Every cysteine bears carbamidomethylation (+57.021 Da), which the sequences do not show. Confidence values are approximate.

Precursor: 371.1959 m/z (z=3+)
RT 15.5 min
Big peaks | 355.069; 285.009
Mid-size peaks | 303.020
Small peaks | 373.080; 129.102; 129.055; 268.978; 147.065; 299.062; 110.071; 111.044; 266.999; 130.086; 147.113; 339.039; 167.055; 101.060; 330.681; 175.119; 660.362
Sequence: KEGHPDTLSK
Estimated probability: 60%
Peak annotations: 129.102 y1-18, 110.071 immonium H, 130.086 y1-17, 147.113 y1, 330.681 y6^2, 660.362 y6

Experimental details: The biological source of the sample is Mus musculus. Sample conditions: genotype: wild type; material: heart; extract: integral membrane fraction (carbonate-extracted); time: adult. Protein cleavage by trypsin.